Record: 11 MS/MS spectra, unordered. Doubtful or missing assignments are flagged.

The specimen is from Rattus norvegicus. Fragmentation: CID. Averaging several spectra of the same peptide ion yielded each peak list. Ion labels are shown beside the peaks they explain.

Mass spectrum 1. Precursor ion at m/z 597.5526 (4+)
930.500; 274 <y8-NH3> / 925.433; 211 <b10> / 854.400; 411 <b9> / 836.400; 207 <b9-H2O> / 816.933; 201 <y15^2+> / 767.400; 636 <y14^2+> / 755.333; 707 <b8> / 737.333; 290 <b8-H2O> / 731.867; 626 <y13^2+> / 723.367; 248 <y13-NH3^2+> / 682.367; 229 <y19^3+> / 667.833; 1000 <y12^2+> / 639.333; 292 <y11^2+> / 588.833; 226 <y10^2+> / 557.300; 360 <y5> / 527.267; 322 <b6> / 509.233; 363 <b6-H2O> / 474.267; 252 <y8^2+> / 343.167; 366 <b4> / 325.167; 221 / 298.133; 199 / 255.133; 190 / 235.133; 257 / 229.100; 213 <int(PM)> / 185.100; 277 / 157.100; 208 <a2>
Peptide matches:
* SPGTPSPMVAQGTQTPHRPSTPR - probable, 90%

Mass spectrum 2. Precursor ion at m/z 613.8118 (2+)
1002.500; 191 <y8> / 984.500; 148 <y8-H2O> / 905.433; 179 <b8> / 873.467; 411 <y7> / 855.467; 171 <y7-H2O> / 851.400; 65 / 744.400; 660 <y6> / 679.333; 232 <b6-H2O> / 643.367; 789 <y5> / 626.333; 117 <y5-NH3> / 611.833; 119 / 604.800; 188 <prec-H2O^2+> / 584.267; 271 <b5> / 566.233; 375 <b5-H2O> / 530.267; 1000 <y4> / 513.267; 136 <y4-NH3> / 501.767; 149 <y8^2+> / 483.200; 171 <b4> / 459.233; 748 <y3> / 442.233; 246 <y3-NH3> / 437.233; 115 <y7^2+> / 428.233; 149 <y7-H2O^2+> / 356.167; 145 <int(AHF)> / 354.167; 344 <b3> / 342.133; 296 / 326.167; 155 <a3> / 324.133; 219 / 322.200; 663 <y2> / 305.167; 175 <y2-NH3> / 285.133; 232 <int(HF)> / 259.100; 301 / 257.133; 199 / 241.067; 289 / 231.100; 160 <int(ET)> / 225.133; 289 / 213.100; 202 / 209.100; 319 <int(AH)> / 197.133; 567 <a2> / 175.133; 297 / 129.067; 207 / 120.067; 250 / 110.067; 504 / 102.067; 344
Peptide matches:
* Q[-17.0265]IEETLAHFR - confident, 99%

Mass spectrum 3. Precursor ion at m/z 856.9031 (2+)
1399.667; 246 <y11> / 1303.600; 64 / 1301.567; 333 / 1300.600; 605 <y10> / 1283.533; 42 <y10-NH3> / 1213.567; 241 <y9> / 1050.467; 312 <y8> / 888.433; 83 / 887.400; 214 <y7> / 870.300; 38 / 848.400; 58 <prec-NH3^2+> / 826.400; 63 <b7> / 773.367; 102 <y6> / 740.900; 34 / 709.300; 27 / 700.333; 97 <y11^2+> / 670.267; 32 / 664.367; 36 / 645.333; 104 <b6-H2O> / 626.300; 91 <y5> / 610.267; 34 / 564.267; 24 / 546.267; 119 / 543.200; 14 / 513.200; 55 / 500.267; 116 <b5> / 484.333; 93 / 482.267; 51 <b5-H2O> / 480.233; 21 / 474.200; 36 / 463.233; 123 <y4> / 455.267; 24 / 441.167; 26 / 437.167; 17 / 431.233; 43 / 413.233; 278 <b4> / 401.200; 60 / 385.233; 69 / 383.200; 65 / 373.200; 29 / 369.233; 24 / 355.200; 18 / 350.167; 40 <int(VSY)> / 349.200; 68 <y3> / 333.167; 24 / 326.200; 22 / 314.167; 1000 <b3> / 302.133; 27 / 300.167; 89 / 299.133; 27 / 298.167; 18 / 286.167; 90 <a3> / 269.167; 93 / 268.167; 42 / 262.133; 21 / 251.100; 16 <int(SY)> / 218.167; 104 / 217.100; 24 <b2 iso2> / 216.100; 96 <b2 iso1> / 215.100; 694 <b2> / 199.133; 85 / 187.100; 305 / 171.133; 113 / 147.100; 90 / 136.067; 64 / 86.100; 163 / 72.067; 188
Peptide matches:
* DVVVSYYNFYNMAK - confident, 99%

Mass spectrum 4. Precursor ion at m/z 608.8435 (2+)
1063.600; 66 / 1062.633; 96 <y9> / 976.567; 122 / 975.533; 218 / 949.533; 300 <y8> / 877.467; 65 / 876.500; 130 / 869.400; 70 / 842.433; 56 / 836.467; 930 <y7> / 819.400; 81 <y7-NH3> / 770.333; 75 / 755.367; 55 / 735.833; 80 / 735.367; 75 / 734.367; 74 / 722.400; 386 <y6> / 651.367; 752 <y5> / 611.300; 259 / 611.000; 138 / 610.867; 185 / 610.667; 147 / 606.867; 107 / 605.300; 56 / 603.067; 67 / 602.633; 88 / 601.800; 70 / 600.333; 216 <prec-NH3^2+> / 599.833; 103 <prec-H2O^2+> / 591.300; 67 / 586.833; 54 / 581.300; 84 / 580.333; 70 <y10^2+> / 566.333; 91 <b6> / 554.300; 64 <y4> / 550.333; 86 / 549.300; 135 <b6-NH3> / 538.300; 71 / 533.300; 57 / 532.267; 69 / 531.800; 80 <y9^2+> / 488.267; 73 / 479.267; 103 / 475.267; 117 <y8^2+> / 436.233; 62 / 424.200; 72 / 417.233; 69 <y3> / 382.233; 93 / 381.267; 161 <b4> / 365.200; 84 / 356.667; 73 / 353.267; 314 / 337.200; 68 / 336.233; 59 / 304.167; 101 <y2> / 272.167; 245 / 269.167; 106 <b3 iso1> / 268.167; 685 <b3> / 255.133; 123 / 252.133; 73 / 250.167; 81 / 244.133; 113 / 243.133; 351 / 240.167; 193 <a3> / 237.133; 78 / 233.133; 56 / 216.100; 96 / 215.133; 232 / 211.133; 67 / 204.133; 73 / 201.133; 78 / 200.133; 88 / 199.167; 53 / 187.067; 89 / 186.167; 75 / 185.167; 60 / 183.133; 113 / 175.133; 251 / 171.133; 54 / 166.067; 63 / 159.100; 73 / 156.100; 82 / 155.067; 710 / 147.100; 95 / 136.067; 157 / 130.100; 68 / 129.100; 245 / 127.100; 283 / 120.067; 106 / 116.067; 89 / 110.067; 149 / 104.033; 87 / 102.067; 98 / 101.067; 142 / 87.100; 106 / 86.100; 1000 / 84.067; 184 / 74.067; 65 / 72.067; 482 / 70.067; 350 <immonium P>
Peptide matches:
* GPLINAPHLER - confident, 99%

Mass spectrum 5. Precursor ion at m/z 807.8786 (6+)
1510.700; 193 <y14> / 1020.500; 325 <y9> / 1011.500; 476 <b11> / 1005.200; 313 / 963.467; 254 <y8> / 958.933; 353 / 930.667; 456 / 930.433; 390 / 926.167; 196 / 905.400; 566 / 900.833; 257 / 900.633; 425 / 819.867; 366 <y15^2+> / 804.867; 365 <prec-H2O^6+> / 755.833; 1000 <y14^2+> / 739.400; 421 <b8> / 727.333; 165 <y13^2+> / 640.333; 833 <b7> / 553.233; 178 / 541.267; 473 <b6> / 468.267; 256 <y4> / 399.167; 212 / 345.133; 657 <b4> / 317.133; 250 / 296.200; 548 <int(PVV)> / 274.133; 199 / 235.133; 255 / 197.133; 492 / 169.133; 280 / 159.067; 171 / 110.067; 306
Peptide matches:
* ASGEPVVVSGQITGLTEGEHGFHVHQYGDNTQGC[+57.0215]TTAGPHFNPHSK - possible, 60%
* none of these - possible, 40%

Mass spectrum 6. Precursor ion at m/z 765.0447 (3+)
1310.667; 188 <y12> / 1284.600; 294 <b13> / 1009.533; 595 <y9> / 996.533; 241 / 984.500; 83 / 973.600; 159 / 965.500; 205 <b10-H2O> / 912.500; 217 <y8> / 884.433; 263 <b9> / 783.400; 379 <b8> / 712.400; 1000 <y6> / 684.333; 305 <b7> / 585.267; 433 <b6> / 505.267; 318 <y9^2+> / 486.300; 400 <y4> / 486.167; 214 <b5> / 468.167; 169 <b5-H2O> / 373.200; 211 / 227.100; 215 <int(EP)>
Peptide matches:
* DPDSAVVVTVGDEPEAPEPITR - probable, 90%

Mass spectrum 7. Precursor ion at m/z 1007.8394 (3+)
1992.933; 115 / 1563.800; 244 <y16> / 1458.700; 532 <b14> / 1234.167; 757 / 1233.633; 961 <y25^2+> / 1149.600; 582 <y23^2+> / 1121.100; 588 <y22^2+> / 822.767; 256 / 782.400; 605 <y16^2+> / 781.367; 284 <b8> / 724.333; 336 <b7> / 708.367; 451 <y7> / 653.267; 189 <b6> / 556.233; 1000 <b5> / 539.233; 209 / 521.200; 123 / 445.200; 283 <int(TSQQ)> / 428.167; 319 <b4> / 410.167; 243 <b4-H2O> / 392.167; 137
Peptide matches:
* Q[-17.0265]TSQQPAGPPAQQRPPPQGGPPQPGPGPQR - possible, 60%
* none of these - possible, 40%

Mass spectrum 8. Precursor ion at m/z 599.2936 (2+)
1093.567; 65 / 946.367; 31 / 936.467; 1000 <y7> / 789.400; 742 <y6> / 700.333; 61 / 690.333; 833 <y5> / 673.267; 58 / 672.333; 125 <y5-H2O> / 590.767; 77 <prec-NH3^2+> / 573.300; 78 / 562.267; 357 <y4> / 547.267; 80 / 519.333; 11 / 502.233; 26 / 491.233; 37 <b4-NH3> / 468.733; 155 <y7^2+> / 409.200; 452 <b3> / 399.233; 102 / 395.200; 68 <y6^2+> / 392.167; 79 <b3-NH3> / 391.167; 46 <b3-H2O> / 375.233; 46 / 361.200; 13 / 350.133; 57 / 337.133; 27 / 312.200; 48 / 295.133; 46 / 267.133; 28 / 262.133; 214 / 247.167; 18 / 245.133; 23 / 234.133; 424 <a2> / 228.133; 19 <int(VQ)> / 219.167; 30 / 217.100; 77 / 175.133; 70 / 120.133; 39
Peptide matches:
* NFFVQYSHR - confident, 98%

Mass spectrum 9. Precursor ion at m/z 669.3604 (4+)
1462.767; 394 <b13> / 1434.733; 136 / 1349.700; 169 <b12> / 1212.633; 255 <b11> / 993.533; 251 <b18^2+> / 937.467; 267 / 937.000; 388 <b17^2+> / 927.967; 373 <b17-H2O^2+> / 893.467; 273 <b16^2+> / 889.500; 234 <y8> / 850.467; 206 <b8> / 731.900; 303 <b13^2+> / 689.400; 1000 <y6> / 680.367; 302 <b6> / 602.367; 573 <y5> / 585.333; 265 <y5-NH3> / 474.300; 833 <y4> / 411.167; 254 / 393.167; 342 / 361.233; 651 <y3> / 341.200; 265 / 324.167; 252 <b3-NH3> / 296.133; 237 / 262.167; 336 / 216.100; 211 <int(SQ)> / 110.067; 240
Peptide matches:
* KPDPLEIGYQAHLPPESLSQLVSR - probable, 90%

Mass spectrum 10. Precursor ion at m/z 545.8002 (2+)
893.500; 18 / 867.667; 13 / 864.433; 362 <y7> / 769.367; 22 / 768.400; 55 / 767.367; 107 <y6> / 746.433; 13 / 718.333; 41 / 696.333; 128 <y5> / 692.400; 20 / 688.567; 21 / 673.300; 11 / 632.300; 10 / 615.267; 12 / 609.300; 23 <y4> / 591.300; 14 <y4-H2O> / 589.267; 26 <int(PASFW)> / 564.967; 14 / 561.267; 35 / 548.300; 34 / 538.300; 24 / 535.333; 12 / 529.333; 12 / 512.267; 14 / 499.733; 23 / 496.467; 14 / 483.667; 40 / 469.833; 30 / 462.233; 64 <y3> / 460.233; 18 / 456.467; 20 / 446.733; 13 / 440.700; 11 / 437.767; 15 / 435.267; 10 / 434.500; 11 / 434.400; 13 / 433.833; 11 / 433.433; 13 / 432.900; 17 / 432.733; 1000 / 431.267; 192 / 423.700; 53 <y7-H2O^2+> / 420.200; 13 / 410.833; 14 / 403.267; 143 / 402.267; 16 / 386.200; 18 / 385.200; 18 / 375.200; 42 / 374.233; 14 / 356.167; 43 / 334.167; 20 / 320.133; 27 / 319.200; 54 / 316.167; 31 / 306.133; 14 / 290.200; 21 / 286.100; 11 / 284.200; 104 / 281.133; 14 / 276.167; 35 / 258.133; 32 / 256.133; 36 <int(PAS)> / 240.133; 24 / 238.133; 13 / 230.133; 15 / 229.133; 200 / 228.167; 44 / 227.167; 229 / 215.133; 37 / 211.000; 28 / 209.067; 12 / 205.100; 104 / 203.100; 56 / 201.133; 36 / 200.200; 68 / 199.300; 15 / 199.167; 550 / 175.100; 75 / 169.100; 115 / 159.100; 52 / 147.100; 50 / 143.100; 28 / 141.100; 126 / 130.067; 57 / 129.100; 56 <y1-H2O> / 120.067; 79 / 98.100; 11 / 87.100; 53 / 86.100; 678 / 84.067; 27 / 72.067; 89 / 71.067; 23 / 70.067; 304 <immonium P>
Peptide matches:
* LLPASFWEK - confident, 99%

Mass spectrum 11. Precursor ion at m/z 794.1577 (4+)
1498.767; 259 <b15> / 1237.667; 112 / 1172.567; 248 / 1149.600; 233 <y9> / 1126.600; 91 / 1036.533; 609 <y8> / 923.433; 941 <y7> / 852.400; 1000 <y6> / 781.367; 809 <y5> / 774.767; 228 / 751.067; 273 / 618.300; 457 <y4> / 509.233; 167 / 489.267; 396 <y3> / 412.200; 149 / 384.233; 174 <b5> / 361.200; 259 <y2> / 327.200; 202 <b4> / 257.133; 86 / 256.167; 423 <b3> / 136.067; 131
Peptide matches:
* AALAGGTTMILDHVFPDAGVSLLAAYEQWR - probable, 90%